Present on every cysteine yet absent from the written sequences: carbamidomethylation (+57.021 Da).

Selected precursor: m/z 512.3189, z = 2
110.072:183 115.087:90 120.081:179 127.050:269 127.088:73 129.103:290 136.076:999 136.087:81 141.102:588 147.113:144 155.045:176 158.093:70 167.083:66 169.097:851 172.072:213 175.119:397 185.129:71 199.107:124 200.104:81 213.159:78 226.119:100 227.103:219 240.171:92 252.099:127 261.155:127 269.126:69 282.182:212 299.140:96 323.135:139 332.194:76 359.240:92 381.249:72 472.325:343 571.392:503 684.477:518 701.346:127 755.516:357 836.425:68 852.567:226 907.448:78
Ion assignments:
m/z 155.05: b2-NH3
m/z 158.09: y1-NH3
m/z 172.07: b2
m/z 175.12: y1
m/z 252.10: b3-NH3
m/z 269.13: b3
m/z 282.18: internal PAL
m/z 323.14: b4-NH3
m/z 359.24: y3
m/z 381.25: internal PALV
m/z 472.33: y4
m/z 571.39: y5
m/z 684.48: y6
m/z 755.52: y7
m/z 852.57: y8
Assignment: GNPALVLALR
Estimated confidence: secure
Formula: C46H82N14O12
Mass error: -0.4 ppm
Bonds covered: 7 of 9
Observed mass: 1022.623 Da
Order not fixed by the main ion series: G1-N2, A8-L9

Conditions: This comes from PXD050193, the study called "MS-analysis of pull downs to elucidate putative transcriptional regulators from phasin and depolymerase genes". Sample source (organism): Cupriavidus necator H16. The sample: strain: Re2058/pCB113 (derived from H16); material: promoter pull-down eluate from crude protein extract; medium: mineral salts medium with canola oil and urea; treatment: promoter DNA pull-down. Proteolytic enzyme: trypsin. MS/MS acquired on Q Exactive HF. Multiply charged fragments may be listed at their singly charged m/z, since the data were charge-deconvoluted.